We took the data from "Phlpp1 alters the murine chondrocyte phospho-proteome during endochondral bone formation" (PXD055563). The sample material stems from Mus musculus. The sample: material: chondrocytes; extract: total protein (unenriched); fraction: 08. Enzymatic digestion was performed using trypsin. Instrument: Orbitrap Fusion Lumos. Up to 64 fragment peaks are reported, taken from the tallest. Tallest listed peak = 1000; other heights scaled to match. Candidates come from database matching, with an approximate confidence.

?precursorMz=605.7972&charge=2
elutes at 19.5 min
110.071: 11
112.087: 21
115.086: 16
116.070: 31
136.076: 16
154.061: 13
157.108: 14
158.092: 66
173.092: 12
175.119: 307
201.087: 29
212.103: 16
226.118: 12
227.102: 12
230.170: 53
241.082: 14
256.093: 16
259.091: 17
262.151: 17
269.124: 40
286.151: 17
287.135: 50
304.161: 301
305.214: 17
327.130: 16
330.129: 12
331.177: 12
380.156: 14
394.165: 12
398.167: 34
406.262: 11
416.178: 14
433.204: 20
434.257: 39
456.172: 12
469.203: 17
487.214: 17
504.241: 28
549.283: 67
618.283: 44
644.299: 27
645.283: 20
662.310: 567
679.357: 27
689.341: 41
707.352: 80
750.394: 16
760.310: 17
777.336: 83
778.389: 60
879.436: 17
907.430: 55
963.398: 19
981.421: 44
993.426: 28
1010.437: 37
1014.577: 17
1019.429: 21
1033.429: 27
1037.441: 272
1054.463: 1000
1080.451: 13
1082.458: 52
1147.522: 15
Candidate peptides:
* [TMTpro]-EDGTAEER	near certain, 99%
Precursor mass error: +0.0 ppm
Cleavages seen: 6 of 7
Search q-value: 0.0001
Taxon: Mus musculus
Precursor neutral mass: 1209.580 Da
Order taken from the database: G3-T4
Fragment matches: {"112.087": "immonium R-NH3", "157.108": "y1-H2O", "158.092": "y1-NH3", "173.092": "internal-TA", "175.119": "y1", "201.087": "internal-AE", "241.082": "internal-EE-H2O", "259.091": "internal-EE", "286.151": "y2-H2O", "287.135": "y2-NH3", "304.161": "y2", "305.214": "tag ion", "330.129": "internal-AEE", "406.262": "a1", "416.178": "y3-NH3", "433.204": "y3", "434.257": "b1", "487.214": "y4-NH3", "504.241": "y4", "549.283": "b2", "644.299": "y6-H2O", "645.283": "y6-NH3", "662.310": "y6", "679.357": "a4", "689.341": "b4-H2O", "707.352": "b4", "750.394": "a5", "760.310": "y7-NH3", "777.336": "y7", "778.389": "b5", "879.436": "a6", "907.430": "b6"}